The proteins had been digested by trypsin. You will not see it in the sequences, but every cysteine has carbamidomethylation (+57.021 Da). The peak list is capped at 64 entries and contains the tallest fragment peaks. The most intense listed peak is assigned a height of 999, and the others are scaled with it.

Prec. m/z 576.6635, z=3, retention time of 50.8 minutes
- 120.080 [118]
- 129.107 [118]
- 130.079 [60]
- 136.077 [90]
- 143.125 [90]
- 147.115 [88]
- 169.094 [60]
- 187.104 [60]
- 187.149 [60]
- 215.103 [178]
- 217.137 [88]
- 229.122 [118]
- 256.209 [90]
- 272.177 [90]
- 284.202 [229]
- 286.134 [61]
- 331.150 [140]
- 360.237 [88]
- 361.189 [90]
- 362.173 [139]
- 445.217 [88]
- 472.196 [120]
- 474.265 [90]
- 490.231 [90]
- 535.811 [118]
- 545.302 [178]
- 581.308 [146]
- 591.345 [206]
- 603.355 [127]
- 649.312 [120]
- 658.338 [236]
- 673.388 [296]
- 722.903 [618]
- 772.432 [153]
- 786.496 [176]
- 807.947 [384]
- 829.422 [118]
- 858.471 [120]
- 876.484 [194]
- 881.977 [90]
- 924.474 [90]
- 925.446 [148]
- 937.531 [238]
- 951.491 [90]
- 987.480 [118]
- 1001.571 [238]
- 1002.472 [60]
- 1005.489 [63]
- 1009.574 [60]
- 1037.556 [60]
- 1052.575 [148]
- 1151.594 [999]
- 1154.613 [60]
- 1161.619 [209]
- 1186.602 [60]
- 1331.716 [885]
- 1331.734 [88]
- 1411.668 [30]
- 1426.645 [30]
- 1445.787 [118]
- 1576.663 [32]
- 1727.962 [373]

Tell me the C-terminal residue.
K, that is, lysine.

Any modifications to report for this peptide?
No, none.

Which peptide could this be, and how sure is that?
LGILGLCNTLAIEGRK
Probability correct: 0.99

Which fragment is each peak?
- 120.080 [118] ?
- 129.107 [118] ?
- 130.079 [60] ?
- 136.077 [90] ?
- 143.125 [90] ?
- 147.115 [88] y1+
- 169.094 [60] ?
- 187.104 [60] ?
- 187.149 [60] ?
- 215.103 [178] ?
- 217.137 [88] ?
- 229.122 [118] ?
- 256.209 [90] a3+
- 272.177 [90] ?
- 284.202 [229] b3+
- 286.134 [61] ?
- 331.150 [140] internal-GLC
- 360.237 [88] y3+
- 361.189 [90] ?
- 362.173 [139] ?
- 445.217 [88] ?
- 472.196 [120] ?
- 474.265 [90] ?
- 490.231 [90] ?
- 535.811 [118] ?
- 545.302 [178] ?
- 581.308 [146] y10++
- 591.345 [206] ?
- 603.355 [127] ?
- 649.312 [120] ?
- 658.338 [236] ?
- 673.388 [296] y6+
- 722.903 [618] y13++
- 772.432 [153] ?
- 786.496 [176] y7+
- 807.947 [384] y15++
- 829.422 [118] ?
- 858.471 [120] ?
- 876.484 [194] ?
- 881.977 [90] ?
- 924.474 [90] b9-H2O+
- 925.446 [148] b9-NH3+
- 937.531 [238] ?
- 951.491 [90] ?
- 987.480 [118] ?
- 1001.571 [238] y9+
- 1002.472 [60] ?
- 1005.489 [63] ?
- 1009.574 [60] ?
- 1037.556 [60] b10-H2O+
- 1052.575 [148] ?
- 1151.594 [999] ?
- 1154.613 [60] ?
- 1161.619 [209] y10+
- 1186.602 [60] ?
- 1331.716 [885] y12+
- 1331.734 [88] ?
- 1411.668 [30] ?
- 1426.645 [30] ?
- 1445.787 [118] ?
- 1576.663 [32] ?
- 1727.962 [373] ?

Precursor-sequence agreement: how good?
The error is -4.5 ppm relative to the theoretical m/z of 576.6661.

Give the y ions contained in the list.
y1, y3, y6, y7, y9, y10, y12, y13 and y15.